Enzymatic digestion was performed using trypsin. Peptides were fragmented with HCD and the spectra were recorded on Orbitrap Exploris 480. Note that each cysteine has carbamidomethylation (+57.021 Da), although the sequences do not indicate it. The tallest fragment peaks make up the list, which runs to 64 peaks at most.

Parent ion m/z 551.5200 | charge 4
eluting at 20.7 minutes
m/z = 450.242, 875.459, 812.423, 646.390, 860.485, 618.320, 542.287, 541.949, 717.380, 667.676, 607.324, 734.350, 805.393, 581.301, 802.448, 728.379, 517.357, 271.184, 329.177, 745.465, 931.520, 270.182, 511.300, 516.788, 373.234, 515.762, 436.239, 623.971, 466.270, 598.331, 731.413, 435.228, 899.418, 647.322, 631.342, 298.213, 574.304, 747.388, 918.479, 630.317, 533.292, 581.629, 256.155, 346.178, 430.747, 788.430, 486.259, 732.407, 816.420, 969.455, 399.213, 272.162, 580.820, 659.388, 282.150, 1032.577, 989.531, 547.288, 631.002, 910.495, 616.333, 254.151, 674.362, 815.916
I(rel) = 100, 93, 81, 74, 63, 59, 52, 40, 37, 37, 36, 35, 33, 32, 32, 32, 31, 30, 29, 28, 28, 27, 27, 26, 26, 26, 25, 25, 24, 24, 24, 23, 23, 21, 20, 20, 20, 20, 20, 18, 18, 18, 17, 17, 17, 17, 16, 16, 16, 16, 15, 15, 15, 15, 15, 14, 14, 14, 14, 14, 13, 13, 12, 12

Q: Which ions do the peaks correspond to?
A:
646.390  y5
745.465  y6
373.234  y6^2
860.485  y7
430.747  y7^2
931.520  y8
466.270  y8^2
1032.577  y9
516.788  y9^2
580.820  y11^2
616.333  y12^2
747.388  y14^2
815.916  y15^2
667.676  y18^3
607.324  y12-18^2
816.420  y15^2 iso1

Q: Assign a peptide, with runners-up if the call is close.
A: SDLEQHFDAGATADVETLRK (confident)

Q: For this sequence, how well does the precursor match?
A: Since the calculated m/z is 551.5211, the error works out to -2.0 ppm.

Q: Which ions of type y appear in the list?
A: y5, y6, y7, y8, y9, y11, y12, y14, y15 and y18.

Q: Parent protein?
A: Large ribosomal subunit protein uL15 (rplO, Q1D756), residues 81 to 100.

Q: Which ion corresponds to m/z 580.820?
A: That peak, m/z 580.820, is y11^2: the last 11 residues (GATADVETLRK), charge 2+.